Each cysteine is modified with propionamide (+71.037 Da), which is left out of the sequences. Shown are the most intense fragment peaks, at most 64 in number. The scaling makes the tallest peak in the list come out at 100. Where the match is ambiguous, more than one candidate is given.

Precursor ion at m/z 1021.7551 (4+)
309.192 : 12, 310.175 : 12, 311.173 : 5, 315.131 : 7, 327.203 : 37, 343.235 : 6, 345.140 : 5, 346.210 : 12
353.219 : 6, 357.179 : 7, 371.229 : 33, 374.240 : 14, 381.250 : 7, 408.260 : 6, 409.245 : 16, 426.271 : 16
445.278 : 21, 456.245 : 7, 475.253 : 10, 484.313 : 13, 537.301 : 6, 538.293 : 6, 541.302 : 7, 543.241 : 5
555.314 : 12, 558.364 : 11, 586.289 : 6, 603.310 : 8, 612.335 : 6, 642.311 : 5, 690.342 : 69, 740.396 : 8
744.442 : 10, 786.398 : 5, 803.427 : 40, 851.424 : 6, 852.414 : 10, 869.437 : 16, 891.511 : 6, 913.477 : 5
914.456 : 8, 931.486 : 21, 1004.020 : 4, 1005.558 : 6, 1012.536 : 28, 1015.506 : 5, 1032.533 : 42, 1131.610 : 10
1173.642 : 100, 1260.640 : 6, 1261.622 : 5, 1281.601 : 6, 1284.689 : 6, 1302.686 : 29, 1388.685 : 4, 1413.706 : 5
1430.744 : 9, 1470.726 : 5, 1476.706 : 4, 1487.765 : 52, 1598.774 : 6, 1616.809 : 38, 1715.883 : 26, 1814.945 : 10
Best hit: VLISTKPGCFIAGADLNM[Oxidation]LNSCTTSQEVTQISQEAQK
Confidence: more likely than not
Could also be: VLISTKP[Oxidation]GCFIAGADLNMLNSCTTSQEVTQISQEAQK, less likely
Observed mass: 4082.991 Da
Peak identities (best match): y3 (346.210) | y4 (475.253) | y5 (603.310) | y6 (690.342) | y7 (803.427) | y8 (931.486) | y9 (1032.533) | y10 (1131.610) | y11 (1260.640) | y5-NH3 (586.289) | y7-NH3 (786.398) | y8-H2O (913.477) | y8-NH3 (914.456) | y9-NH3 (1015.506) | internal TKP-H2O (309.192) | internal AGAD (315.131) | internal TKP (327.203) | internal SQE (345.140) | internal QEV (357.179)

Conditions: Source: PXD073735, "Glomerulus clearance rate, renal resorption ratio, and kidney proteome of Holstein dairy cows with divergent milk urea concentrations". Biological source: Bos taurus. Sample details: strain: German Holstein; material: kidney cortex and medulla; medium: total mixed ration, 15% crude protein. The protease used was trypsin. The instrument was Q Exactive HF.